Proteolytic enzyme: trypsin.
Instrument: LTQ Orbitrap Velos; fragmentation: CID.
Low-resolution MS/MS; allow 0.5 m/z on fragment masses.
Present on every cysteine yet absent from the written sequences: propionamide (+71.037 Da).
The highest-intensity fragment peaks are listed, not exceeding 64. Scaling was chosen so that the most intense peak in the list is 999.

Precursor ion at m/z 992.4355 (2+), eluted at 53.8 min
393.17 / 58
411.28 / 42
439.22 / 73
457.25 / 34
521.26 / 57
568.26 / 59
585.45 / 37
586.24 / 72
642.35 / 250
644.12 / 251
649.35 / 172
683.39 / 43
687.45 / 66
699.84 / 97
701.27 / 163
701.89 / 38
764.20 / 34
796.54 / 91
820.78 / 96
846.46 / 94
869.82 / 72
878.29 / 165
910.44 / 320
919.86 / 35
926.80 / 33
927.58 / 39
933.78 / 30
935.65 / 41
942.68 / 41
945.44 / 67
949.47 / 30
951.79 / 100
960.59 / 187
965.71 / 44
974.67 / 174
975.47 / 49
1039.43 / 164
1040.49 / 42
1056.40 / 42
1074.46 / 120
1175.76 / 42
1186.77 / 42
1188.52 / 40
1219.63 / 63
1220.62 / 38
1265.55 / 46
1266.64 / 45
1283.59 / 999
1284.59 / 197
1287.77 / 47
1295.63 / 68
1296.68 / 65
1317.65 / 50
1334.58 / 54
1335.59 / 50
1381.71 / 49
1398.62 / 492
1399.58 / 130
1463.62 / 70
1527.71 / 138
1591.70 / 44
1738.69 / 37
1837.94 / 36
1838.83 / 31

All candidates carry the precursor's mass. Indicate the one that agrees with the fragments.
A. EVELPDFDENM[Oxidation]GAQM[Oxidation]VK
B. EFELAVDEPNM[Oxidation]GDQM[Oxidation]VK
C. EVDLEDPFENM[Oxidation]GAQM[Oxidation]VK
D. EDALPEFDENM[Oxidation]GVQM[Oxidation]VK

C: EVDLEDPFENM[Oxidation]GAQM[Oxidation]VK. b and y ions with a match: 18 for A, 9 for B, 27 for C and 7 for D.

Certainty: high, 99%
Peak annotations:
- 393.17: y3
- 439.22: b4-H2O
- 457.25: b4
- 521.26: y4
- 568.26: b5-H2O
- 586.24: b5
- 642.35: y11²⁺
- 649.35: y6
- 683.39: b6-H2O
- 699.84: y12²⁺
- 701.27: b6
- 796.54: y7
- 820.78: y14²⁺
- 878.29: y15²⁺
- 910.44: y8
- 945.44: b8
- 1039.43: y9
- 1040.49: y9 isotope
- 1056.40: b9-H2O
- 1074.46: b9
- 1188.52: b10
- 1265.55: y11-H2O
- 1283.59: y11
- 1284.59: y11 isotope
- 1317.65: b11-H2O
- 1335.59: b11
- 1398.62: y12
- 1399.58: y12 isotope
- 1463.62: b13
- 1527.71: y13
- 1591.70: b14